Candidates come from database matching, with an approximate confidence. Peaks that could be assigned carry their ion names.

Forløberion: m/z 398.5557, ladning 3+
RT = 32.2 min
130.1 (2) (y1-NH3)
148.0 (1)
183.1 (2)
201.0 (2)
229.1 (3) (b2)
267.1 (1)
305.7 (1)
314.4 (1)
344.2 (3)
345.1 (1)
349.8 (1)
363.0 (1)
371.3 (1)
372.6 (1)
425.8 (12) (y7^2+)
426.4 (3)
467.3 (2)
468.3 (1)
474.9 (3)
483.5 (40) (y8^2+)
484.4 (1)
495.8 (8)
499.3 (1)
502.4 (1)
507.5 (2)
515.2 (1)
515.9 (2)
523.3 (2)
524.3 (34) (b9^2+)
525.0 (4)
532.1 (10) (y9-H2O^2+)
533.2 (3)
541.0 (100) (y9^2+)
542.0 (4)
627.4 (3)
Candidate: IDDYGKVKKQ [confident, 99%]
Modified residues: none
Mass error: +0.1 ppm
Bond coverage: 4 of 9
Species: Schizosaccharomyces pombe
Order not shown by the fragments: Y4-K9

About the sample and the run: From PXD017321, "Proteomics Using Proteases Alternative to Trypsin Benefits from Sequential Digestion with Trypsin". Biological source: Schizosaccharomyces pombe OY26. The sample: strain: oy26; material: whole cell lysate; extract: in-gel digest with GluC. Peptides were produced with Glu-C as the protease. Recorded with CID fragmentation (instrument: LTQ Orbitrap Elite). Fragments were measured at unit resolution, so match them within 0.5 m/z.